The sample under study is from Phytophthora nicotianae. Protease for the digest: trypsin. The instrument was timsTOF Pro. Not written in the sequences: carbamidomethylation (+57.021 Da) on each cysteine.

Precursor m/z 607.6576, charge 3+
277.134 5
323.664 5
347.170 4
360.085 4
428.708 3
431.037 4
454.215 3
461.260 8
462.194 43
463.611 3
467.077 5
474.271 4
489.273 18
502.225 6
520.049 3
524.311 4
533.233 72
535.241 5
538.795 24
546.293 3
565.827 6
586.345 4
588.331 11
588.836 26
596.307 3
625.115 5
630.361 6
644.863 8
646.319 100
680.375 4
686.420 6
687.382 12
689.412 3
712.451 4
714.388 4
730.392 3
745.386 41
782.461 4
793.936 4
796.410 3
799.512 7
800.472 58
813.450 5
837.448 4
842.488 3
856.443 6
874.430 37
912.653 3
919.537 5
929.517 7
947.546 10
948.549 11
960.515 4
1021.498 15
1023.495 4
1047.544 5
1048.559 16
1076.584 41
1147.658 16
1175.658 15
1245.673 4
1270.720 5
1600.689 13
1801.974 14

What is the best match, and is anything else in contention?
{"FSKPVAGLFEVLADN(deam)GR": "probable, 95%"}

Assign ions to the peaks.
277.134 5 unknown
323.664 5 y6++
347.170 4 y3
360.085 4 unknown
428.708 3 y8-H2O++
431.037 4 unknown
454.215 3 unknown
461.260 8 unknown
462.194 43 y4
463.611 3 unknown
467.077 5 unknown
474.271 4 b9++
489.273 18 int. LFEV
502.225 6 unknown
520.049 3 unknown
524.311 4 unknown
533.233 72 y5
535.241 5 unknown
538.795 24 b10++
546.293 3 unknown
565.827 6 unknown
586.345 4 unknown
588.331 11 b11++
588.836 26 unknown
596.307 3 y11++
625.115 5 unknown
630.361 6 b6
644.863 8 b12++
646.319 100 y6
680.375 4 unknown
686.420 6 unknown
687.382 12 b7
689.412 3 unknown
712.451 4 unknown
714.388 4 unknown
730.392 3 unknown
745.386 41 y7
782.461 4 b8-H2O
793.936 4 y15++
796.410 3 unknown
799.512 7 unknown
800.472 58 b8
813.450 5 unknown
837.448 4 y16++
842.488 3 unknown
856.443 6 unknown
874.430 37 y8
912.653 3 unknown
919.537 5 unknown
929.517 7 b9-H2O
947.546 10 b9
948.549 11 b9 iso1
960.515 4 unknown
1021.498 15 y9
1023.495 4 unknown
1047.544 5 unknown
1048.559 16 unknown
1076.584 41 b10
1147.658 16 a11
1175.658 15 b11
1245.673 4 unknown
1270.720 5 b12-H2O
1600.689 13 unknown
1801.974 14 unknown

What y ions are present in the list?
y3, y4, y5, y6, y7, y8, y9, y11, y15 and y16.

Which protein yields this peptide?
ATP synthase F1, delta subunit (AM587_10004039, W2HKT2), residues 117 to 133.